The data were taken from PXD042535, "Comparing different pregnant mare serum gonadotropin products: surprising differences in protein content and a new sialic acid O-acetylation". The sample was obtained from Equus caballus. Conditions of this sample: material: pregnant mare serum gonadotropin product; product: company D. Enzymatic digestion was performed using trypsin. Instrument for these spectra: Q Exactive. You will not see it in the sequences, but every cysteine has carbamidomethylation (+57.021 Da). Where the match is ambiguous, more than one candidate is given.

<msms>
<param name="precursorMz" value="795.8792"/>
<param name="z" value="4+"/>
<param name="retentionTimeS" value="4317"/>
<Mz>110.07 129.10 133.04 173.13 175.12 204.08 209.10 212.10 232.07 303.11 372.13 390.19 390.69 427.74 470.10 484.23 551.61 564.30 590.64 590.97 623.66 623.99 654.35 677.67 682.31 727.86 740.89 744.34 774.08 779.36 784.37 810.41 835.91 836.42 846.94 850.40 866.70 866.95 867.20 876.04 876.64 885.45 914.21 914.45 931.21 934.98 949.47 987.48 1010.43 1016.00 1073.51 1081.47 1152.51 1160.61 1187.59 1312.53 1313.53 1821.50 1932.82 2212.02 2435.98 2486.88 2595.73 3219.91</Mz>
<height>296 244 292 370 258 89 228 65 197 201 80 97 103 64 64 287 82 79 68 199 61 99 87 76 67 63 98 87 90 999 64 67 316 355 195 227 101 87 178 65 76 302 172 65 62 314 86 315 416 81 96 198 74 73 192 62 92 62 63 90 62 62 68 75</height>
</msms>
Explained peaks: y1 +R at 175.12 | y6 at 682.31 | y7 +P at 779.36 | y7²⁺ at 390.19 | y8 +A at 850.40 | y9 +C at 1010.43 | y10 +A at 1081.47 | y11 +A at 1152.51 | y12 +C at 1312.53 | b7 at 744.34 | b9 +VA at 914.45 | b17²⁺ at 835.91 | b18²⁺ +V at 885.45 | b18³⁺ at 590.64 | b19²⁺ +V at 934.98 | b19³⁺ at 623.66 | CAA internal at 303.11 | imm C(cam) at 133.04 | b19³⁺ M+1 at 623.99 | b17²⁺ M+1 at 836.42 | y12 M+1 at 1313.53
Candidate peptides:
  KCPPGFGVAKPGTATSNVVCAACAPGTFSDR: 90%
Modified residues: only the fixed ones
Chemical formula: C135H214N40O43S3
Intensity explained: 47%
Protein match: TNF receptor superfamily member 1B (TNFRSF1B, F6PQ32)
Position in protein: 142-172
Species: Equus caballus
Observed mass: 3179.488 Da
Residues whose order the peaks leave open: K1-G7, V8-A9, K10-N17, G26-D30